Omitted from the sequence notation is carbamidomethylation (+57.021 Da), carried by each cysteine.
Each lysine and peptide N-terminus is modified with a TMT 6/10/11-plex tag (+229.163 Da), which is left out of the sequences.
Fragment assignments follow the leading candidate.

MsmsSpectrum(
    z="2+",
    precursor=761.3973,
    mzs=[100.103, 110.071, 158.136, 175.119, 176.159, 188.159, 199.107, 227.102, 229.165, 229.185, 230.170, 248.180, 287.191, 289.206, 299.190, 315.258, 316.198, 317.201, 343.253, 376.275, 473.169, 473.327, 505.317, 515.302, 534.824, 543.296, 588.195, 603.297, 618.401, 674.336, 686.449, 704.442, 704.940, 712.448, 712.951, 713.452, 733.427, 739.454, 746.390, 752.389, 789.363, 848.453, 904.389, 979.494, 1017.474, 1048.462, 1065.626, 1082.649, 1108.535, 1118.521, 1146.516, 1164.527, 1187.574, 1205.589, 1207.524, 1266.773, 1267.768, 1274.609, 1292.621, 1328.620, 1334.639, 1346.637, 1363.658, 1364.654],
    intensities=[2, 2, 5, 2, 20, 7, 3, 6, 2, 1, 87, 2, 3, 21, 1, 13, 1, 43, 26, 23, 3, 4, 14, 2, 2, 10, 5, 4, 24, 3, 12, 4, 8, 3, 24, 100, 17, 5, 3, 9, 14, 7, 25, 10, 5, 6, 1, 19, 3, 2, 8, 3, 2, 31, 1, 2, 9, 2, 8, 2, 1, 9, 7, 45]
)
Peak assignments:
m/z 376.275: y1
m/z 505.317: y2
m/z 618.401: y3
m/z 733.427: y4
m/z 848.453: y5
m/z 979.494: y6
m/z 1108.535: y7
m/z 1205.589: y8
m/z 603.297: y8^2
m/z 317.201: b1
m/z 543.296: b3
m/z 674.336: b4
m/z 789.363: b5
m/z 904.389: b6
m/z 1017.474: b7
m/z 1146.516: b8
m/z 1187.574: y8-H2O
m/z 289.206: a1
m/z 515.302: a3
m/z 1118.521: a8
m/z 752.389: precursor-H2O^2
m/z 473.169: internal PEMD
m/z 588.195: internal PEMDD
m/z 230.170: whole tag
Assignment: SPEMDDIEK
Confidence in the match: 99%
Other contenders: none in contention
Modifications: only the fixed ones
Chemical formula: C59[13C]8H110N12[15N]2O23S
Calculated mass: 1520.7798 Da
Precursor mass error: +0.2 ppm
Bonds covered: 8 of 8
Source protein: EF-hand domain-containing protein (NEMVEDRAFT_v1g201060, A7RRJ4)
Protein positions: 291-299
Taxon: Nematostella vectensis
Order not shown by the fragments: none

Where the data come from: The sample was sourced from Nematostella vectensis. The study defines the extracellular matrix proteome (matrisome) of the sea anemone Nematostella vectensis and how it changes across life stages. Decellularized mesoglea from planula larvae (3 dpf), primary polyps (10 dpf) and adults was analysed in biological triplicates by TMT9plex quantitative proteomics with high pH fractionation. Recorded for this sample: material: decellularized mesoglea (extracellular matrix). The peptides result from digestion with trypsin. Spectra were acquired on Q Exactive.